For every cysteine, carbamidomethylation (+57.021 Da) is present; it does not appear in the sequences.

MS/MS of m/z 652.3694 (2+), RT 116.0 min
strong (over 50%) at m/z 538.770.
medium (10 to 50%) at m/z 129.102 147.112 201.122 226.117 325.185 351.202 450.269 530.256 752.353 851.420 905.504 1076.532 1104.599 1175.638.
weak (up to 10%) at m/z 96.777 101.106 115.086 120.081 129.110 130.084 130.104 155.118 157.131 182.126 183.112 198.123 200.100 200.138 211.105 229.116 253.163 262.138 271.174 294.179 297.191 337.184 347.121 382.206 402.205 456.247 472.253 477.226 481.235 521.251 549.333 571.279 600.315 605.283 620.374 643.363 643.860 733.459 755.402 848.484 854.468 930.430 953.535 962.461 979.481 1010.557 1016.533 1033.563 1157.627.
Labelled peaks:
| m/z | ion |
|---|---|
| 147.11 | y1 +K |
| 294.18 | y2 +F |
| 351.20 | y3 +G |
| 450.27 | y4 +V |
| 549.33 | y5 +V |
| 620.37 | y6 +A |
| 733.46 | y7 +I |
| 848.48 | y8 +D |
| 905.50 | y9 +G |
| 1033.56 | y10 +Q |
| 1104.60 | y11 +A |
| 1175.64 | y12 +A |
| 200.14 | b2 +KA |
| 271.17 | b3 +A |
| 571.28 | b6 +QGD |
| 755.40 | b8 +IA |
| 854.47 | b9 +V |
| 953.54 | b10 +V |
| 1010.56 | b11 +G |
| 1157.63 | b12 +F |
| 129.10 | y1-H2O |
| 130.08 | y1-NH3 |
| 1016.53 | y10-NH3 |
| 182.13 | b2-H2O |
| 183.11 | b2-NH3 |
| 253.16 | b3-H2O |
| 382.21 | b4-NH3 |
| 101.11 | a1 |
| 643.36 | prec-H2O++ |
| 643.86 | prec-NH3++ |
| 120.08 | Imm-F |
| 130.10 | y1-H2O isotope |
Ranking:
1) KAAQGDIAVVGFK (almost certain)
Share of listed intensity explained: 41%
Bond coverage: 12 of 12
Observed mass: 1302.724 Da
Order not shown by the fragments: none

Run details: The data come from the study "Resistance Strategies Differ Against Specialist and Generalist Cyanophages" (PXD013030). Recorded for this sample: organism: Synechococcus; treatment: cyanophage infection. Digestion enzyme: trypsin. Instrument = Q Exactive; fragmentation = HCD.